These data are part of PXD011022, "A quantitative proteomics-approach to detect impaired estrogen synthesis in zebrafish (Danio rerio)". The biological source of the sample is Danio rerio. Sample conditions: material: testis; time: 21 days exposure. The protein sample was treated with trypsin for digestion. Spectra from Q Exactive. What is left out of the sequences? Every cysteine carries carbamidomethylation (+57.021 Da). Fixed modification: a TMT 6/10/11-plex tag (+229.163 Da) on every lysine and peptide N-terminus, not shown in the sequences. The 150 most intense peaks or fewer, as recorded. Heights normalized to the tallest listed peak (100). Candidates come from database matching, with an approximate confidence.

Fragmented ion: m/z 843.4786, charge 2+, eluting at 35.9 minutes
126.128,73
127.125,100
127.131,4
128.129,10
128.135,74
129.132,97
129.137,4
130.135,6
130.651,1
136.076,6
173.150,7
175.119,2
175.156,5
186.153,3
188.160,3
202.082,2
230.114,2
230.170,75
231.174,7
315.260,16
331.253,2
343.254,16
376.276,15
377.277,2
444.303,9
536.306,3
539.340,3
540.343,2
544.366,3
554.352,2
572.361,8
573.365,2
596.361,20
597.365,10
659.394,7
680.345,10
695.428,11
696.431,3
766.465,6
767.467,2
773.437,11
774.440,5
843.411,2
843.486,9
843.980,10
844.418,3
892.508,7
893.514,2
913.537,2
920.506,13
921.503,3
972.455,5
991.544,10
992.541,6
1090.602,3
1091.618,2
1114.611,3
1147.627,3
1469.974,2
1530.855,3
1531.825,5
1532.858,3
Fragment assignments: 376.276 is y(1) +K, 539.340 is y(2) +Y, 596.361 is y(3) +G, 695.428 is y(4) +V, 766.465 is y(5) +A, 913.537 is y(6) +F, 1114.611 is y(8) +SN, 343.254 is b(1) +I, 444.303 is b(2) +T, 572.361 is b(3) +Q, 659.394 is b(4) +S, 773.437 is b(5) +N, 920.506 is b(6) +F, 991.544 is b(7) +A, 1090.602 is b(8) +V, 1147.627 is b(9) +G, 554.352 is b(3)-H2O, 315.260 is a(1), 544.366 is a(3), 892.508 is a(6), 843.486 is parent 2+, 202.082 is internal SN, 230.114 is internal TQ, 136.076 is imm. Y, 230.170 is tag ion, 126.128 is tag reporter, 127.125 is tag reporter, 127.131 is tag reporter, 128.129 is tag reporter, 128.135 is tag reporter, 129.132 is tag reporter, 129.137 is tag reporter, 130.135 is tag reporter, 231.174 is tag ion isotope, 377.277 is y(1) isotope, 540.343 is y(2) isotope, 573.365 is b(3) isotope, 597.365 is y(3) isotope, 696.431 is y(4) isotope, 767.467 is y(5) isotope, 774.440 is b(5) isotope, 843.980 is parent 2+ isotope, 893.514 is a(6) isotope, 921.503 is b(6) isotope, 992.541 is b(7) isotope
Sequence: ITQSNFAVGYK
Estimated confidence: 99%
Modifications: only the fixed ones
Formula: C72[13C]8H126N16[15N]2O21
Monoisotopic mass: 1684.9554 Da
Matched intensity: 92%
From protein: Non-selective voltage-gated ion channel VDAC1 (vdac1, Q6NWC1)
Organism: Danio rerio